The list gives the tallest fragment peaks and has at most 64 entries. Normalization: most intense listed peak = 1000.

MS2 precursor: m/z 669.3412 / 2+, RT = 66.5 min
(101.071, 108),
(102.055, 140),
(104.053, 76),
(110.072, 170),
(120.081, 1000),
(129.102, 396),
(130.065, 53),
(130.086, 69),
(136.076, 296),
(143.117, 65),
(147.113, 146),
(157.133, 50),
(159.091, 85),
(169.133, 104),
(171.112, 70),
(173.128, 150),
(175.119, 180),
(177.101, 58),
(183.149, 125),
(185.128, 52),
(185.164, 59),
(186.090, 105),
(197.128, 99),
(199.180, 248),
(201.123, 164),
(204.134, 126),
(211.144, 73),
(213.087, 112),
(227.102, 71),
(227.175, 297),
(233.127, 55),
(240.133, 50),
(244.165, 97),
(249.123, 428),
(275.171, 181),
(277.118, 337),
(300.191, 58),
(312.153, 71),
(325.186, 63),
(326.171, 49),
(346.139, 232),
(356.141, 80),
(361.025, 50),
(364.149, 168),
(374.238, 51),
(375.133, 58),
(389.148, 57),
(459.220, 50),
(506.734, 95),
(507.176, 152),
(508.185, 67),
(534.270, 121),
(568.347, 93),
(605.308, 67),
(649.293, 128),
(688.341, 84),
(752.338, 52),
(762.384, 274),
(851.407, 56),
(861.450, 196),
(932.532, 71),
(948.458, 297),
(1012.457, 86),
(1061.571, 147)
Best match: FESLVLDC(+71.04)VGGK, probability 70%
Fragment matches: 147.11 -> y1 +K | 204.13 -> y2 +G | 534.27 -> y5 +C(+71.04)VG | 649.29 -> y6 +D | 762.38 -> y7 +L | 861.45 -> y8 +V | 1061.57 -> y10 +SL | 277.12 -> b2 +FE | 364.15 -> b3 +S | 129.10 -> y1-H2O | 130.09 -> y1-NH3 | 346.14 -> b3-H2O | 459.22 -> b4-H2O | 249.12 -> a2 | 300.19 -> internal SLV | 389.15 -> internal DC(+71.04)V | 102.06 -> immonium E | 120.08 -> immonium F

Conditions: The sample was sourced from Dreissena polymorpha. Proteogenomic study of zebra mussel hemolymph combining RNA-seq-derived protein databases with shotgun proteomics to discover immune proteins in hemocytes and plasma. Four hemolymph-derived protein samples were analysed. Digestion protease: trypsin. Instrument = Q Exactive.